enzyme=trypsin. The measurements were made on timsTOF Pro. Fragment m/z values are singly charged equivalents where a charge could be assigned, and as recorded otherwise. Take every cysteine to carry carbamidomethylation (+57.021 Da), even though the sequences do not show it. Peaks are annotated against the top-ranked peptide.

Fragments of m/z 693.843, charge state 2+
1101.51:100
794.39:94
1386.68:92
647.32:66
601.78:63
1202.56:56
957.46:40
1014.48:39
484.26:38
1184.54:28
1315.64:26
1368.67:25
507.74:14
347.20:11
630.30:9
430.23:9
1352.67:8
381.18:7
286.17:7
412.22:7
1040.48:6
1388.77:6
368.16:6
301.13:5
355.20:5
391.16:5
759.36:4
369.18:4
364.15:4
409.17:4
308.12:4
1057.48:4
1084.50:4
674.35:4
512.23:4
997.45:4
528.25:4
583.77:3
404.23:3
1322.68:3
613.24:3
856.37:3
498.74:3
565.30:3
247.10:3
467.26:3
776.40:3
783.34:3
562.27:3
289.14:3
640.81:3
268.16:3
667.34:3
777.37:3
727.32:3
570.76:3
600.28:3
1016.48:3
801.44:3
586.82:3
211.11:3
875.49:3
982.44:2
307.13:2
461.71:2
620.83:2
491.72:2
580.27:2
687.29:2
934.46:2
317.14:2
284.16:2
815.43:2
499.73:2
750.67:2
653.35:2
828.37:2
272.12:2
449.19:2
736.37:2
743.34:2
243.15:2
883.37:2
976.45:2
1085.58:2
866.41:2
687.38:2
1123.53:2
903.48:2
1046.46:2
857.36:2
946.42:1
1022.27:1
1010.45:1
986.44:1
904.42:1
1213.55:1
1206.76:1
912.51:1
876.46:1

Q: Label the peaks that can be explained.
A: 347.20 [y3 +TAR], 484.26 [y4 +H], 647.32 [y5 +Y], 794.39 [y6 +F], 957.46 [y7 +Y], 1014.48 [y8 +G], 507.74 [y8(2+)], 1101.51 [y9 +S], 1202.56 [y10 +T], 601.78 [y10(2+)], 1315.64 [y11 +I], 286.17 [b3 +AIT], 430.23 [b5 +SG], 1040.48 [b9], 630.30 [y5-NH3], 777.37 [y6-NH3], 997.45 [y8-NH3], 1184.54 [y10-H2O], 268.16 [b3-H2O], 355.20 [b4-H2O], 412.22 [b5-H2O], 562.27 [b10-H2O(2+)], 1386.68 [precursor], 301.13 [int(YH)], 308.12 [int(SGY)], 368.16 [int(GYF)], 409.17 [int(TSGY)]

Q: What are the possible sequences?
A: AITSGYFYHTAR (0.99)

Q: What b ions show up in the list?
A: b3, b5 and b9.

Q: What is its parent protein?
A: Pre-mRNA-splicing factor ATP-dependent RNA helicase DHX16 (Dhx16, Q921Y1), residues 945 to 956.

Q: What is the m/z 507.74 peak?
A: m/z 507.74 is identified as y8(2+), representing the last 8 residues (GYFYHTAR), charge 2+.